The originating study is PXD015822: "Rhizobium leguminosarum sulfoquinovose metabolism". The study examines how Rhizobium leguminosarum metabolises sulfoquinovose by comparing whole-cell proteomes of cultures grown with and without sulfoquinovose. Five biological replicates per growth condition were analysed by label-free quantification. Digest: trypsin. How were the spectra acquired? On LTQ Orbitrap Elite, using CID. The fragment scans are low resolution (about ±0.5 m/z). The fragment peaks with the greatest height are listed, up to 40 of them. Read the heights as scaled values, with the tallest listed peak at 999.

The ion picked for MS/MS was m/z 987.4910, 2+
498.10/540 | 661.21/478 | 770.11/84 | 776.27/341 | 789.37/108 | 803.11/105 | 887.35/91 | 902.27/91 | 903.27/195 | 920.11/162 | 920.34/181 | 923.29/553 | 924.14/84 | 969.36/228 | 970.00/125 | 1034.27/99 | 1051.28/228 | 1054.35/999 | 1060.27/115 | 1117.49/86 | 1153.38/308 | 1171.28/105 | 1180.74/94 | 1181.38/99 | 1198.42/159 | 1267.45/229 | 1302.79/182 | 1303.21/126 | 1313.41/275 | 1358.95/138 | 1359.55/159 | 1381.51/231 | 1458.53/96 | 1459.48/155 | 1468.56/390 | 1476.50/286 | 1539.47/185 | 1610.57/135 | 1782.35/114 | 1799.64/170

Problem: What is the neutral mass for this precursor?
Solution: 1972.967 Da, which is the difference m/z − 1.00728 multiplied by 2.

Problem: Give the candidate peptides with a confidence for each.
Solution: ISYAASNNVMFDYPLIR (0.99)

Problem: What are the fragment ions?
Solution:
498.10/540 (y4) | 661.21/478 (y5) | 770.11/84 (y13(2+)) | 776.27/341 (y6) | 789.37/108 (?) | 803.11/105 (b8-18) | 887.35/91 (y15(2+)) | 902.27/91 (b9-18) | 903.27/195 (b9-17) | 920.11/162 (?) | 920.34/181 (b9) | 923.29/553 (y7) | 924.14/84 (y7 isotope) | 969.36/228 (?) | 970.00/125 (?) | 1034.27/99 (b10-17) | 1051.28/228 (b10) | 1054.35/999 (y8) | 1060.27/115 (?) | 1117.49/86 (?) | 1153.38/308 (y9) | 1171.28/105 (?) | 1180.74/94 (?) | 1181.38/99 (b11-17) | 1198.42/159 (b11) | 1267.45/229 (y10) | 1302.79/182 (?) | 1303.21/126 (?) | 1313.41/275 (b12) | 1358.95/138 (?) | 1359.55/159 (?) | 1381.51/231 (y11) | 1458.53/96 (b13-18) | 1459.48/155 (b13-17) | 1468.56/390 (y12) | 1476.50/286 (b13) | 1539.47/185 (y13) | 1610.57/135 (y14) | 1782.35/114 (?) | 1799.64/170 (b16)

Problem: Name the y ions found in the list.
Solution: y4, y5, y6, y7, y8, y9, y10, y11, y12, y13, y14 and y15.